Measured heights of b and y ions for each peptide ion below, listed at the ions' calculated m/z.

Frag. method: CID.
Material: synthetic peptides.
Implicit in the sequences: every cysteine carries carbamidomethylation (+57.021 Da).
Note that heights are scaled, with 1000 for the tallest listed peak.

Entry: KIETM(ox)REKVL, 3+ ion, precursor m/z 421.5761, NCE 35
567.813 ... 1000 (y9++),
511.271 ... 457 (y8++),
566.313 ... 343 (b9++),
516.779 ... 171 (b8++),
446.750 ... 71 (y7++),
231.170 ... 57 (y2),
396.226 ... 57 (y6++),
132.102 ... 43 (y1),
388.210 ... 43 (b6++),
452.731 ... 43 (b7++),
371.229 ... 29 (b3),
488.308 ... 29 (y4),
359.265 ... 14 (y3),
791.444 ... 14 (y6),
904.456 ... 14 (b7)

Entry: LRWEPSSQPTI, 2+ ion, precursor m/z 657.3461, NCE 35
984.490 ... 1000 (b8),
585.314 ... 600 (b4),
729.378 ... 530 (y7),
591.799 ... 510 (b10++),
330.202 ... 460 (y3),
856.431 ... 140 (b7),
541.275 ... 100 (b9++),
600.804 ... 70 (y10++),
458.261 ... 60 (y4),
769.399 ... 50 (b6),
233.150 ... 40 (y2),
492.749 ... 40 (b8++),
270.192 ... 30 (b2),
1044.500 ... 30 (y9),
456.272 ... 20 (b3),
545.293 ... 20 (y5),
632.325 ... 10 (y6),
682.367 ... 10 (b5),
858.420 ... 10 (y8)

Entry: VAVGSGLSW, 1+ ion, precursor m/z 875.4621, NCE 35
705.357 ... 1000 (y7),
584.340 ... 851 (b7),
606.288 ... 689 (y6),
671.372 ... 632 (b8),
414.235 ... 138 (b5),
549.267 ... 138 (y5),
471.256 ... 103 (b6),
292.129 ... 80 (y2),
327.203 ... 46 (b4),
776.394 ... 46 (y8),
462.235 ... 34 (y4),
270.181 ... 23 (b3),
405.213 ... 23 (y3)

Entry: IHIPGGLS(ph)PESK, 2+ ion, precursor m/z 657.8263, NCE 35
951.418 ... 1000 (y9),
364.234 ... 920 (b3),
251.150 ... 470 (b2),
952.465 ... 320 (b9),
1064.502 ... 170 (y10),
854.366 ... 160 (y8),
460.240 ... 140 (y4),
601.284 ... 120 (y11++),
234.145 ... 90 (y2),
541.258 ... 50 (b10++),
627.239 ... 50 (y5),
399.176 ... 40 (y7++),
688.414 ... 40 (b7),
855.412 ... 40 (b8),
461.287 ... 30 (b4),
518.309 ... 30 (b5),
532.755 ... 30 (y10++),
584.774 ... 30 (b11++),
1081.508 ... 30 (b10),
370.665 ... 20 (y6++),
427.686 ... 20 (y8++),
575.330 ... 20 (b6),
797.344 ... 20 (y7),
288.169 ... 10 (b6++),
344.711 ... 10 (b7++),
476.736 ... 10 (b9++),
1168.540 ... 10 (b11)